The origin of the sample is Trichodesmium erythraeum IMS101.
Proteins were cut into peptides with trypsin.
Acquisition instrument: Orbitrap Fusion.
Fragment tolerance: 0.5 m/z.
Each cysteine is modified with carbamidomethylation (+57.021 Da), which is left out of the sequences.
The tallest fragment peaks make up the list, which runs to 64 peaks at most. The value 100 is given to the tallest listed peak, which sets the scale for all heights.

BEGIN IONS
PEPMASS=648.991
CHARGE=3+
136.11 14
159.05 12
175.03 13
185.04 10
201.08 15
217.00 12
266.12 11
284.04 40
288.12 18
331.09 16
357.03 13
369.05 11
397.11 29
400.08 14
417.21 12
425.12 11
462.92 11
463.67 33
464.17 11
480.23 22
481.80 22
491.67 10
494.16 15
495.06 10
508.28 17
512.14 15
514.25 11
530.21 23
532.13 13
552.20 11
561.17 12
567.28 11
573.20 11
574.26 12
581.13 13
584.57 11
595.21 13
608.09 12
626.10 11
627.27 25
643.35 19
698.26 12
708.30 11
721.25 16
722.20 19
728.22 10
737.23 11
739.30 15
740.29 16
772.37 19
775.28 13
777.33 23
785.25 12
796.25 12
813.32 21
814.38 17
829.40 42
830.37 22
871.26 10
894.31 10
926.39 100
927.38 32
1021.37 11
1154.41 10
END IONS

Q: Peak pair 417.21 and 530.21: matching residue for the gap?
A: The spacing comes out at 113.00. That corresponds to leucine or isoleucine (L/I), residue mass 113.08.

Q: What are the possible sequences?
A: IDDGGDTTMLPGELIELR
ID confidence: 99%

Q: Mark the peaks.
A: 926.39 [y8] | 829.40 [y7] | 463.67 [y8^2] | 927.38 [y8 13C] | 530.21 [y4] | 830.37 [y7 13C] | 772.37 [y6] | 643.35 [y5] | 288.12 [y2] | 201.08 [a2] | 775.28 [b8] | 175.03 [y1] | 417.21 [y3] | 708.30 [b14^2] | 573.20 [b6]

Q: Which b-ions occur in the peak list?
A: b6, b8 and b14.

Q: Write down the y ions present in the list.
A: y1, y2, y3, y4, y5, y6, y7 and y8.

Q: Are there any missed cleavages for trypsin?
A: Count: 0.

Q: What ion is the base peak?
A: It is y8 at m/z 926.39: the last 8 residues (PGELIELR), charge 1+.